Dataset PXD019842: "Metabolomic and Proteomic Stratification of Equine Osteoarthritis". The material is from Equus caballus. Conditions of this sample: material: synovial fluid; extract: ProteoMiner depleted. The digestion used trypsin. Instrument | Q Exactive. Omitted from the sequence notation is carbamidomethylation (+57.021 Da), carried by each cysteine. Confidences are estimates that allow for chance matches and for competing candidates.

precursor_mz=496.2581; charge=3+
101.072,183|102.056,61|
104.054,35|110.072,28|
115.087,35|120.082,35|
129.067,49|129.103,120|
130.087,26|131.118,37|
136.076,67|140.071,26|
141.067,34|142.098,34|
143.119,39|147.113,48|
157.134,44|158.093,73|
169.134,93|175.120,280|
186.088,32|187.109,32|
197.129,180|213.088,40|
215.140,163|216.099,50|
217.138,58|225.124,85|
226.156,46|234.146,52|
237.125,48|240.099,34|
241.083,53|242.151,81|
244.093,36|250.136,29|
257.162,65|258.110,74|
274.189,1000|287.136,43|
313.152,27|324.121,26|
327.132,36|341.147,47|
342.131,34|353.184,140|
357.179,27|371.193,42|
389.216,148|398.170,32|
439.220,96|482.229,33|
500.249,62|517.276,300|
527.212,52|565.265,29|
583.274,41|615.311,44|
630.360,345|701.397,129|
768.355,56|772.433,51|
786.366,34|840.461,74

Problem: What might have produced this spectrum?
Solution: ELQETNAALQDVR
Probability correct: 0.98

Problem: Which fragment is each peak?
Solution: 175.120 y1, 274.189 y2, 389.216 y3, 517.276 y4, 630.360 y5, 701.397 y6, 772.433 y7, 371.193 b3, 786.366 b7, 158.093 y1-NH3, 257.162 y2-NH3, 500.249 y4-NH3, 250.136 y4-H2O 2+, 225.124 b2-H2O, 353.184 b3-H2O, 482.229 b4-H2O, 583.274 b5-H2O, 768.355 b7-H2O, 102.056 a1, 215.140 a2, 186.088 internal NA, 216.099 internal TN, 240.099 internal QE-H2O, 242.151 internal LQ, 244.093 internal QD, 258.110 internal QE, 287.136 internal TNA, 357.179 internal LQD, 101.072 imm(Q)

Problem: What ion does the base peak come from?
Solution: m/z 274.189 = y2; the last 2 residues (VR), charge 1+.

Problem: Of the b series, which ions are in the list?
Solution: b3 and b7.

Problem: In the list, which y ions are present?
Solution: y1, y2, y3, y4, y5, y6 and y7.